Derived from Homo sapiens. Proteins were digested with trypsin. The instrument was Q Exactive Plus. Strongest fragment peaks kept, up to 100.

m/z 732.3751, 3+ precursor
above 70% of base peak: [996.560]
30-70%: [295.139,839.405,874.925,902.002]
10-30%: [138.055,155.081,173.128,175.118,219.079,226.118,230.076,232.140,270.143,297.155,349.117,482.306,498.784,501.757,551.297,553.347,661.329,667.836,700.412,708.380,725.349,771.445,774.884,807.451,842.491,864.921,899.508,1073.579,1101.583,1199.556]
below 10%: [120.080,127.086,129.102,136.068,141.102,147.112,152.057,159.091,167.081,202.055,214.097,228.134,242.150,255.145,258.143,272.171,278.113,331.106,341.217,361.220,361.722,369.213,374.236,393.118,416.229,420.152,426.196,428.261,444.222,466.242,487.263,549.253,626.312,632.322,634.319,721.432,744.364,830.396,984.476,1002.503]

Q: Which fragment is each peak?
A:
175.118 → y1 +R
272.171 → y2 +P
482.306 → y4 +PI
553.347 → y5 +A
700.412 → y6 +F
771.445 → y7 +A
842.491 → y8 +A
899.508 → y9 +G
996.560 → y10 +P
498.784 → y10^2
902.002 → y19^2
393.118 → b3 +S(ph)PQ
1199.556 → b12
255.145 → y2-17
167.081 → b2-98
295.139 → b3-98
466.242 → b10-98^2
1002.503 → b11-98
501.757 → b11-98^2
1101.583 → b12-98
551.297 → b12-98^2
127.086 → int(PG-28)
155.081 → int(PG)
226.118 → int(PQ)
242.150 → int(AAV)
297.155 → int(QPA)
444.222 → int(PGAAF)
120.080 → immonium F

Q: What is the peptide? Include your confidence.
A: S(ph)PQPARPGSAAVPGAAFAPIPR
Match confidence: almost certain, 99%